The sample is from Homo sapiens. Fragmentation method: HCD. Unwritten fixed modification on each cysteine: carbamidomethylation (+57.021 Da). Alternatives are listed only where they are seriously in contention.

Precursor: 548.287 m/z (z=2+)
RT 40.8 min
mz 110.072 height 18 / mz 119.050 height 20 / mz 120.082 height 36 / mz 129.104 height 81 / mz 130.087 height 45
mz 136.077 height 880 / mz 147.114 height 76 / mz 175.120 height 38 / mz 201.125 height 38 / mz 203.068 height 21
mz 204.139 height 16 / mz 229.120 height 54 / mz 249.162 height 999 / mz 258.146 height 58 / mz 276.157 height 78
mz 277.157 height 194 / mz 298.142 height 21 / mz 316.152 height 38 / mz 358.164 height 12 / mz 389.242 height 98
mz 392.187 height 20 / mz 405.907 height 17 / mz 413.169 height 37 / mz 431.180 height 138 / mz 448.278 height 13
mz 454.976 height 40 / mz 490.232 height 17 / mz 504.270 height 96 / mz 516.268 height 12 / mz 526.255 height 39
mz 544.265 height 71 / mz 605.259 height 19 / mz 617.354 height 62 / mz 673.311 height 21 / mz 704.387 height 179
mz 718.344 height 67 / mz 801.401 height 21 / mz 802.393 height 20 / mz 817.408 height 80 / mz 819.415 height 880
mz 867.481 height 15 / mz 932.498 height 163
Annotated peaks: 147.114: y1 +K; 276.157: y2 +E; 389.242: y3 +L; 504.270: y4 +D; 617.354: y5 +I; 704.387: y6 +S; 819.415: y7 +D; 932.498: y8 +I; 277.157: b2 +YI; 392.187: b3 +D; 129.104: y1-H2O; 130.087: y1-NH3; 258.146: y2-H2O; 801.401: y7-H2O; 249.162: a2; 201.125: internal-SI; 203.068: internal-DS; 229.120: internal-ID; 298.142: internal-IDS-H2O; 316.152: internal-IDS; 358.164: internal-DLE; 431.180: internal-DSID; 136.077: imm Y
Sequence: YIDSIDLEK [99%]
Mods: none; Elemental formula: C49H78N10O18; Calculated mass: 1094.5496 Da; Explained intensity: 88%; Bond coverage: 8 of 8; Protein match: CTP synthase 2 (CTPS2, Q9NRF8); Location: 336-344; Species: Homo sapiens; Precursor neutral mass: 1094.559 Da; Stretches of unproven order: none